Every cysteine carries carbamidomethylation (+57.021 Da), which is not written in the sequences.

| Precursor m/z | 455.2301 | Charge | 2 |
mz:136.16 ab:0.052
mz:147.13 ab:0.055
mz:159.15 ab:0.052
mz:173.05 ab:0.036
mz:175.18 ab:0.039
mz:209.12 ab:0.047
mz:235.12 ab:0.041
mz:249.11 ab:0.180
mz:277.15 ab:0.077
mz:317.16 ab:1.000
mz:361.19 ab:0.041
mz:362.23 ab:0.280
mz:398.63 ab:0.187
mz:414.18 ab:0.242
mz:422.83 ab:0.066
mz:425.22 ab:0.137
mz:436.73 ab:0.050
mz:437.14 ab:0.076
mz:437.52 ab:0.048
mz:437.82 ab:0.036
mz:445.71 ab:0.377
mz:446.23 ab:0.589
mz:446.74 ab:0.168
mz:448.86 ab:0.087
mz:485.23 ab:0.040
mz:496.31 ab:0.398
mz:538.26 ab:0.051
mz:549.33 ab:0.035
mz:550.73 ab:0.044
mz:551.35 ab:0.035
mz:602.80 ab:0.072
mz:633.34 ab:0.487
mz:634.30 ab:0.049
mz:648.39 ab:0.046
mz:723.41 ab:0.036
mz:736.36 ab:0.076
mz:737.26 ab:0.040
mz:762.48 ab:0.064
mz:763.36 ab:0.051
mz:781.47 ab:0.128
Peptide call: IYHAYSR, 0.99
Elemental formula: C42H60N12O11
Calculated mass: 908.4505 Da
Explained intensity: 63%
Bond coverage: 6 of 6
From protein: Uncharacterized protein (AB1Y20_020885, A0AB34JUU1)
Location: 459-465
Organism: Prymnesium parvum
Order not shown by the fragments: none
Fragment ions: 136.16 (Y immonium) | 175.18 (y1) | 249.11 (a2) | 277.15 (b2) | 317.16 (y5^2+) | 398.63 (y6^2+) | 414.18 (b3) | 425.22 (y3) | 446.23 (precursor-H2O^2+) | 485.23 (b4) | 496.31 (y4) | 633.34 (y5) | 634.30 (y5 M+1) | 648.39 (b5)

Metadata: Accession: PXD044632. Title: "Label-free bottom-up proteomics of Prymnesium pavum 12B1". Derived from Prymnesium parvum. Proteins were digested with trypsin. Peptides were fragmented with CID and the spectra were recorded on Orbitrap Fusion. Fragments were measured at unit resolution, so match them within 0.5 m/z.